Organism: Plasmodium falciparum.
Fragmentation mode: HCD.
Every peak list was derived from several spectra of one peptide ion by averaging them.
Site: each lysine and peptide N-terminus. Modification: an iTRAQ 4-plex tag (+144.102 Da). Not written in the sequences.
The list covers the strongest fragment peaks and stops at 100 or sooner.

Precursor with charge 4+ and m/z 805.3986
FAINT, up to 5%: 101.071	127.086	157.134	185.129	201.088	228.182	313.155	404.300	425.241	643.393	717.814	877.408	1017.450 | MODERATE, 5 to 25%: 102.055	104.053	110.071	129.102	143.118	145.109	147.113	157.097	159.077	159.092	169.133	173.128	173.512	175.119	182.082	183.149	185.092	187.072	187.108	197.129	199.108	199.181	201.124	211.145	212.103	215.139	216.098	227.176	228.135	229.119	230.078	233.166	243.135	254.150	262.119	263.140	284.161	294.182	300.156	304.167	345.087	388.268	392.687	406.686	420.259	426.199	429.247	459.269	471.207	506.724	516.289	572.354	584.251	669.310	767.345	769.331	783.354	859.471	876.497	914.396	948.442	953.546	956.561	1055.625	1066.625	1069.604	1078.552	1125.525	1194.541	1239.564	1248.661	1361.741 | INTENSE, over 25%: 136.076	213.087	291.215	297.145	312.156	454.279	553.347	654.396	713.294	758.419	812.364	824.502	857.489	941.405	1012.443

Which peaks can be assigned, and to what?
102.055 Imm-E, 104.053 Imm-M, 136.076 Imm-Y, 145.109 tag ion, 291.215 y1, 300.156 int VEA, 312.156 int PDV, 313.155 int PDV iso1, 425.241 int PDVI, 426.199 int NPDV, 454.279 y2, 553.347 y3, 584.251 b3, 654.396 y4, 669.310 int PDVIED, 713.294 b4, 812.364 b5, 824.502 y6, 877.408 b6-CH4SO, 941.405 b6, 948.442 b7-CH4SO, 953.546 y7, 1012.443 b7, 1066.625 y8, 1125.525 b8, 1239.564 b9

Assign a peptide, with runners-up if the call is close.
1. EYM[+15.9949]EVEALNPDVIEDNMLEGLTVYK (99%)

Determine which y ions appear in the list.
y1, y2, y3, y4, y6, y7 and y8.